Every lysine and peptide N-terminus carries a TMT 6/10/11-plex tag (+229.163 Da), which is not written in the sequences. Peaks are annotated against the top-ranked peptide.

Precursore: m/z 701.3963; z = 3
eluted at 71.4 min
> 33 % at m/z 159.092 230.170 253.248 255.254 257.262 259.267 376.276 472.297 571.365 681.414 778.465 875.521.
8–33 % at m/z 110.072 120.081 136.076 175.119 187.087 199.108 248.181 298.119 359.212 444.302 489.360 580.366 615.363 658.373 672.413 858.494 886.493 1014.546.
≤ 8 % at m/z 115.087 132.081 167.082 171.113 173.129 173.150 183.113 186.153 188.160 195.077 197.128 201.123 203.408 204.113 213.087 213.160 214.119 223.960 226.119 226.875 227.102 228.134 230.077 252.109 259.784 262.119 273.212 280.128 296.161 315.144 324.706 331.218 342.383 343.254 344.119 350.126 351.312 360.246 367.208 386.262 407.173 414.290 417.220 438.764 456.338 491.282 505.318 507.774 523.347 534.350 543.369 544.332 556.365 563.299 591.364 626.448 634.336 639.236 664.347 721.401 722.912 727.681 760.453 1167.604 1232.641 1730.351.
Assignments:
y1 +K	376.276
y2 +F	523.347
y3 +G	580.366
y4 +T	681.414
y5 +P	778.465
y6 +P	875.521
b1 +E	359.212
b2 +L	472.297
b3 +V	571.365
b5 +EW	886.493
b6 +Q	1014.546
y5-18	760.453
y6-17	858.494
a1	331.218
a2	444.302
a3	543.369
internal-PPT	296.161
imm. F	120.081
imm. W	159.092
intact tag	230.170
First choice: ELVEWQVNPPTGFK
Certainty: 99%
Elemental formula: C93[13C]8H154N20[15N]2O26 | Precursor mass error: +2.7 ppm | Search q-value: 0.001 | Source protein: E2 ubiquitin-conjugating enzyme (KIW84_024545, A0A9D4YI93) | Location: 51-64 | Organism: Pisum sativum | Observed mass: 2101.167 Da

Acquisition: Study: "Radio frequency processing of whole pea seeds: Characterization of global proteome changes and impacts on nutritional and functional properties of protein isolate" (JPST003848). The biological material was derived from Lathyrus oleraceus subsp. oleraceus. Experimental condition: material: seed protein isolate. The peptides come from proteins digested with trypsin. Which instrument? Q Exactive.